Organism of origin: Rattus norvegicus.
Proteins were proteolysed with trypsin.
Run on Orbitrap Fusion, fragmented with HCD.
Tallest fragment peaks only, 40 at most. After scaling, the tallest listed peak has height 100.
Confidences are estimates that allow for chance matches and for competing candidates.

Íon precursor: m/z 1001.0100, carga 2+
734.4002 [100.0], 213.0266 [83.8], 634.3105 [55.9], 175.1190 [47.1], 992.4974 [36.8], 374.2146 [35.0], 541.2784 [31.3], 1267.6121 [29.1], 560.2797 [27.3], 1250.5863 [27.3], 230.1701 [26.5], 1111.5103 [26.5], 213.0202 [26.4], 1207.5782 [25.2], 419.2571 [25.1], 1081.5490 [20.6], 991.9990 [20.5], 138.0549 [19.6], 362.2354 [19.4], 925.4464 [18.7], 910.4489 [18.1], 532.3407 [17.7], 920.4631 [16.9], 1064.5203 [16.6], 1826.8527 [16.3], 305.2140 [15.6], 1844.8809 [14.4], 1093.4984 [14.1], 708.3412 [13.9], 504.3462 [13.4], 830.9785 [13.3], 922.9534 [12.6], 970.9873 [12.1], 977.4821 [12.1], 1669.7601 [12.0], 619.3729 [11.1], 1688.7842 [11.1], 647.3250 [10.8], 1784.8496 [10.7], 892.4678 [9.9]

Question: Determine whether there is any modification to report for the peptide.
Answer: Yes, as follows: a TMTpro tag on the N-terminus.

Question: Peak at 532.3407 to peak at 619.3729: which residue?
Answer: The two peaks differ by 87.0322; this matches serine (S), residue mass 87.0320.

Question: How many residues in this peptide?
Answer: Its length is 18 residues.

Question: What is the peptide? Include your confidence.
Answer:
1. (tmtpro)-GGLSDGEGPPGGRGEAQR (confidence 99%)

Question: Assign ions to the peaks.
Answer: {"b5": 734.40, "y13(2+)": 634.31, "y1": 175.12, "p-17(2+)": 992.50, "y3": 374.21, "y11(2+)": 541.28, "y13": 1267.61, "y5": 560.28, "y13-17": 1250.59, "b2": 419.26, "y11": 1081.55, "p-18(2+)": 992.00, "b1": 362.24, "y9-17": 910.45, "b3": 532.34, "b7": 920.46, "y11-17": 1064.52, "tag ion": 305.21, "a3": 504.35, "b8": 977.48, "b4": 619.37, "a7": 892.47}

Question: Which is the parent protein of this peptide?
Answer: Synaptic vesicle glycoprotein 2A (Sv2a, Q02563), residues 124 to 141.

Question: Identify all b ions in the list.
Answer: b1, b2, b3, b4, b5, b7 and b8.

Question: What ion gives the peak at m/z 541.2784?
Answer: Peak at m/z 541.2784, assigned y11(2+): the last 11 residues (GPPGGRGEAQR), charge 2+.

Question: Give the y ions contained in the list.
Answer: y1, y3, y5, y11 and y13.